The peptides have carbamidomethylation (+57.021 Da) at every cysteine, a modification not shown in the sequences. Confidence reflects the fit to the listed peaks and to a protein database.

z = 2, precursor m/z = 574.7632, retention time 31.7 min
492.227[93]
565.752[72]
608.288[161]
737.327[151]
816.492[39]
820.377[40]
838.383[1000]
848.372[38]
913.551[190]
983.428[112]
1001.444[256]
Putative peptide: FYTECLGMK (confident)
Modified residues: only the fixed ones | Formula: C51H77N11O15S2 | Precursor mass error: +6.6 ppm | Intensity explained: 88% | Observed mass: 1147.512 Da | Residues whose order the peaks leave open: C5-K9
Ions assigned:
608.29 y5
737.33 y6 +E
838.38 y7 +T
1001.44 y8 +Y
820.38 y7-H2O
983.43 y8-H2O
492.23 y8-H2O 2+
565.75 p-H2O 2+

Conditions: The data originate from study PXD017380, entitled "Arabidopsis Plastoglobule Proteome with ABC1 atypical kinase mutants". The sample originates from Arabidopsis thaliana. Experimental condition: strain: Col-0; time: 2.5 weeks growth; medium: soil, 16 hour photoperiod. Digestion: trypsin. The instrument was Q Exactive.